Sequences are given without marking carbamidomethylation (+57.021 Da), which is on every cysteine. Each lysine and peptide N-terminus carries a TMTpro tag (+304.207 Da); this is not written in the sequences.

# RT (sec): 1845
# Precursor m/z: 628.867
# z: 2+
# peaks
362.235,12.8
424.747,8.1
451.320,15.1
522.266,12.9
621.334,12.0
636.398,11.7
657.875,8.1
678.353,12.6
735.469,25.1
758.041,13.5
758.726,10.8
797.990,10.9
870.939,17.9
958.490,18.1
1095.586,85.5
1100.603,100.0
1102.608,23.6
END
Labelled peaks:
451.320 → y(1) +K
636.398 → y(4) +GGA
735.469 → y(5) +V
362.235 → b(1) +G
522.266 → b(2) +C
621.334 → b(3) +V
678.353 → b(4) +G
Peptide: GCVGGAK (prob. 0.99)
Molecular formula: C41[13C]14H95N11[15N]4O15S | Explained intensity: 26% | Bonds covered: 5 of 6 | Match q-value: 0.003 | Organism: Homo sapiens

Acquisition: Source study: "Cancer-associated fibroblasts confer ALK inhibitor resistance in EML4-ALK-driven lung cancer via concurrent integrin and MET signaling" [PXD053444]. The sample is from Homo sapiens. Sample details: run type: fraction series; extract: whole proteome (no phospho-enrichment); tmt channels: vehicle (DMSO) or ALK inhibitor (AL1), monoculture or coculture with fibroblasts, 4 replicates each; fraction: 17. Protease for the digest: trypsin. MS instrument: Q Exactive.